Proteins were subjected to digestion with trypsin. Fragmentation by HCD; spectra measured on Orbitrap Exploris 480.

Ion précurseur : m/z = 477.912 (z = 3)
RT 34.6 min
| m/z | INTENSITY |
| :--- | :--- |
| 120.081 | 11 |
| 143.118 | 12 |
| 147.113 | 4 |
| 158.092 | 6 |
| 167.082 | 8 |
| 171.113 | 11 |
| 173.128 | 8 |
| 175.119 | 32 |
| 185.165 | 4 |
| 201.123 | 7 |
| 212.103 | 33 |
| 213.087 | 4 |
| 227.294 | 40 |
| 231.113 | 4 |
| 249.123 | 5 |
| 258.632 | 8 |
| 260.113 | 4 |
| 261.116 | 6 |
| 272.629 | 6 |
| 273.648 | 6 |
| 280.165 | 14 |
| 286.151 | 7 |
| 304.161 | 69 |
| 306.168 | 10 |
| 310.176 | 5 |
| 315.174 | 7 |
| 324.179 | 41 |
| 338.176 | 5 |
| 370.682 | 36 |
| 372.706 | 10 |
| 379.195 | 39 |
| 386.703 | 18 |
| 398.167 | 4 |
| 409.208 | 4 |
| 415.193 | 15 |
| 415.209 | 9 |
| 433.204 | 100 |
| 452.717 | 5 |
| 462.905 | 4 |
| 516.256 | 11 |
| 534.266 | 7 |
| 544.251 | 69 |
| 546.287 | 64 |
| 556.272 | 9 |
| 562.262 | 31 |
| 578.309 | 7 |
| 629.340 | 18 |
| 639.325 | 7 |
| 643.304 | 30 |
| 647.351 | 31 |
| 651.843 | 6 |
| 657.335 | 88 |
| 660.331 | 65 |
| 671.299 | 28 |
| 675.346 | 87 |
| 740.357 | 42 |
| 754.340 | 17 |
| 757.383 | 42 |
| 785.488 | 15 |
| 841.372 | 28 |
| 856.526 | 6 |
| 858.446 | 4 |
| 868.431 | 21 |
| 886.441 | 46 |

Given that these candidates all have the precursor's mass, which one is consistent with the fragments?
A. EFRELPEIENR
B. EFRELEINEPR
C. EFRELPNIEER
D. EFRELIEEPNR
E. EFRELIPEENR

The answer is C. Ion matches (b and y): 10 for A, 9 for B, 15 for C, 8 for D and 8 for E.

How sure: secure
Annotation: imm(F) at 120.081, y_1-NH3+ at 158.092, y_1+ at 175.119, internal-PN at 212.103, a_2+ at 249.123, b_4-H2O++ at 272.629, y_4++ at 273.648, y_2-H2O+ at 286.151, y_2+ at 304.161, b_5++ at 338.176, y_6-NH3++ at 370.682, y_6++ at 379.195, b_6++ at 386.703, y_3-H2O+ at 415.193, b_3-H2O+ at 415.209, y_3+ at 433.204, a_4+ at 534.266, b_4-H2O+ at 544.251, y_4+ at 546.287, b_9-NH3++ at 556.272, b_4+ at 562.262, y_9++ at 578.309, y_5-NH3+ at 643.304, a_5+ at 647.351, y_10++ at 651.843, b_5-H2O+ at 657.335, y_5+ at 660.331, b_5+ at 675.346, y_6-NH3+ at 740.357, y_6+ at 757.383, a_7+ at 858.446, b_7-H2O+ at 868.431, b_7+ at 886.441